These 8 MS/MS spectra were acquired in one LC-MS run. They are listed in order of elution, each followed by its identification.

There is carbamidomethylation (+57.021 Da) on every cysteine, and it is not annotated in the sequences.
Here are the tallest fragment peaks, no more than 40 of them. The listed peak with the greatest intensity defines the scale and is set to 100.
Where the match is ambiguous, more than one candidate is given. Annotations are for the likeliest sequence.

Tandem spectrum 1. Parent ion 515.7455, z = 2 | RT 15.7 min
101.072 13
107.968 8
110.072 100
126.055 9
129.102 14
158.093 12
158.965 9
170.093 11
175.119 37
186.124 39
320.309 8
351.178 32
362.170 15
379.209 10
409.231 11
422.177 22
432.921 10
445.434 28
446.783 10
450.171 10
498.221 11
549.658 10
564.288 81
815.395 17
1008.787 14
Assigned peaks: 110.072 Imm-H, 564.288 y5, 175.119 y1, 351.178 y6++, 815.395 y8, 101.072 a1, 158.093 y1-NH3, 450.171 b5-NH3, 379.209 y3
First choice: QSGGHGQFGR
Conf.: confident, 99%
Formula: C42H63N17O14
Precursor neutral mass: 1029.476 Da

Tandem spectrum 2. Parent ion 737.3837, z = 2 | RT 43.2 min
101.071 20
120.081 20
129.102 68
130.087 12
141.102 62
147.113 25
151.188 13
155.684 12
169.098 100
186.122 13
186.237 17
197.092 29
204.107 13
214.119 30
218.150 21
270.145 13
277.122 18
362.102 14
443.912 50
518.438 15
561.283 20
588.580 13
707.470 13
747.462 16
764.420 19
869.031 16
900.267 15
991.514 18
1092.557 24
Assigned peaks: 129.102 y1-H2O, 214.119 b2, 197.092 b2-NH3, 147.113 y1, 1092.557 y10, 218.150 y2, 561.283 y5, 991.514 y9, 270.145 int. PAT, 186.122 a2, 130.087 y1-NH3
First choice: VNPATGPLYVEDAK
Conf.: fairly confident, 90%
Formula: C66H104N16O22
Precursor neutral mass: 1472.753 Da

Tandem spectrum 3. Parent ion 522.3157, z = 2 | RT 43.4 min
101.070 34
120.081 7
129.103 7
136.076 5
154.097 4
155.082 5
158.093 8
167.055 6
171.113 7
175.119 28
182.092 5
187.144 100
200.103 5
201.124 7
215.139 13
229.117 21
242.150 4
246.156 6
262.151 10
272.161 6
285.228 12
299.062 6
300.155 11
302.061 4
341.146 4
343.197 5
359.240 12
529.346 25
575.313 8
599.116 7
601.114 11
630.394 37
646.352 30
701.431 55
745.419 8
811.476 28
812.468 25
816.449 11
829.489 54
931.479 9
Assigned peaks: 187.144 a2, 701.431 y7, 829.489 y8, 630.394 y6, 101.070 Imm-Q, 811.476 y8-H2O, 175.119 y1, 812.468 y8-NH3, 529.346 y5, 215.139 b2, 359.240 y3, 158.093 y1-NH3, 171.113 int. GL, 246.156 y2, 272.161 int. TGL, 200.103 int. QA, 343.197 b3, 242.150 int. LQ
First choice: TLQATGLLAR
Conf.: confident, 99%
Formula: C45H82N14O14
Precursor neutral mass: 1042.617 Da
Looks chimeric with: IDAVAAIESR (2+, m/z 522.79): 229.117 b2, 262.151 y2, 300.155 b3, 575.313 y5, 646.352 y6, 745.419 y7, 931.479 y9

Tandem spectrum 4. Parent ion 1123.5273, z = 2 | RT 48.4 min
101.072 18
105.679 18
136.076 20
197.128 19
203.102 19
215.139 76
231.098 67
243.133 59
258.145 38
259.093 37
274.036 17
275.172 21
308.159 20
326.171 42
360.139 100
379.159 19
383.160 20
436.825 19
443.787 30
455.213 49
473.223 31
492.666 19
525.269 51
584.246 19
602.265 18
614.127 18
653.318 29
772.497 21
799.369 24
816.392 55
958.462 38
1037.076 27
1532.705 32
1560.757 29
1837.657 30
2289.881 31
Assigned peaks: 360.139 int. TEE, 215.139 a2, 231.098 int. TE, 243.133 b2, 816.392 b7, 525.269 y4, 455.213 b4-H2O, 326.171 b3-H2O, 958.462 y8, 258.145 y2-NH3, 259.093 int. EE, 473.223 b4, 653.318 y5, 799.369 y6-NH3, 275.172 y2, 136.076 Imm-Y, 203.102 int. TE-CO, 584.246 b5-H2O, 379.159 int. YQS, 602.265 b5, 101.072 Imm-Q
First choice: EITEELTSQQEAAYQSYQK
Conf.: fairly confident, 90%
Formula: C96H148N24O38
Precursor neutral mass: 2245.040 Da

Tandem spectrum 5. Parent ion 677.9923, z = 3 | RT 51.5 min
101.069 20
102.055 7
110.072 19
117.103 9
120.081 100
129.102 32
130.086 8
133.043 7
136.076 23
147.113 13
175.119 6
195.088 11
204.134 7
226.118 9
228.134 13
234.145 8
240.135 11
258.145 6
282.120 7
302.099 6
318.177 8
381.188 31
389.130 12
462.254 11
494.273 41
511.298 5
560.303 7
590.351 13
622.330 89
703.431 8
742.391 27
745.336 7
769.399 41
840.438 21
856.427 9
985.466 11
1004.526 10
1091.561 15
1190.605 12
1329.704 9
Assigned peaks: 120.081 Imm-F, 129.102 y1-H2O, 136.076 Imm-Y, 101.069 Imm-Q, 147.113 y1, 226.118 b2-NH3, 318.177 y3, 130.086 y1-NH3, 204.134 y2, 560.303 y5, 102.055 Imm-E, 133.043 Imm-C(cam)
First choice: NKFQFGCEYGQLIENGK
Conf.: fairly confident, 90%
Formula: C90H134N24O28S
Precursor neutral mass: 2030.955 Da
Looks chimeric with: HGSVIQFAVSGEDIKDLSK (3+, m/z 677.36): 195.088 b2, 234.145 y2, 282.120 b3, 381.188 b4, 462.254 y4, 494.273 b5, 590.351 y5, 622.330 b6, 703.431 y6, 769.399 b7, 840.438 b8, 1004.526 y9, 1091.561 y10

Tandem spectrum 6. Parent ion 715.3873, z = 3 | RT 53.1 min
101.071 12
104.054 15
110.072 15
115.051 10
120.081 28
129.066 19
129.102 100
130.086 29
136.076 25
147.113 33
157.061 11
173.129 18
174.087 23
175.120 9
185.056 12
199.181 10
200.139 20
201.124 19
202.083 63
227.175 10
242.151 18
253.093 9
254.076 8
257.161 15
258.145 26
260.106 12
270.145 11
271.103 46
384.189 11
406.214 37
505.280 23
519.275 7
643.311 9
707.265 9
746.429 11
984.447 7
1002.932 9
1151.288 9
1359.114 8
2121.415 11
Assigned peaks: 129.102 y1-H2O, 202.083 b2, 271.103 b3-H2O, 406.214 y3, 147.113 y1, 130.086 y1-NH3, 258.145 y2-NH3, 174.087 a2, 505.280 y4, 200.139 int. AK, 201.124 int. SL, 129.066 int. AG, 242.151 int. LQ, 173.129 int. SL-CO, 257.161 y2-H2O, 104.054 Imm-M, 185.056 b2-NH3, 101.071 Imm-Q, 260.106 int. MQ, 746.429 y6, 384.189 b4-H2O, 199.181 int. LL-CO, 227.175 int. LL
First choice: NSSLLAGAKEEQGLQLVMQK
Conf.: fairly confident, 90%
Formula: C91H158N26O31S
Precursor neutral mass: 2143.140 Da

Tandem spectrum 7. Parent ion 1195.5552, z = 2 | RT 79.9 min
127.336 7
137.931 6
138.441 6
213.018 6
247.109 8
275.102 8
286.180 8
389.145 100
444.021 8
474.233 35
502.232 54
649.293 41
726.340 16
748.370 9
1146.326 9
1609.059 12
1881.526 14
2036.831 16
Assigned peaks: 389.145 b3, 502.232 b4, 649.293 b5, 474.233 a4, 726.340 y6, 748.370 b6, 247.109 a2, 275.102 b2
First choice: [Gln->pyro-Glu]-QYNLFVVEDSAQGVMSTYNNK
Conf.: fairly confident, 90%
Formula: C105H156N26O36S
Precursor neutral mass: 2389.096 Da

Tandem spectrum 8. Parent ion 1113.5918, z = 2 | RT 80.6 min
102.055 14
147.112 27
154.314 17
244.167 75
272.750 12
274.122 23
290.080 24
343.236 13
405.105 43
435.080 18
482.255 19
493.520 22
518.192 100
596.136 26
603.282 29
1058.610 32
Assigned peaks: 518.192 b4, 244.167 y2, 405.105 int. CED, 147.112 y1, 290.080 int. CE, 274.122 b2, 102.055 Imm-E, 343.236 y3
First choice: LCEDLVGNAIDASIIGEIVPK
Conf.: fairly confident, 90%
Formula: C97H164N24O33S
Precursor neutral mass: 2225.169 Da

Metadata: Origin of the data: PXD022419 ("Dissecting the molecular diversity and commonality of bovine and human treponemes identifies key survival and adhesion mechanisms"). The enzyme used for digestion was trypsin. Run on Q Exactive.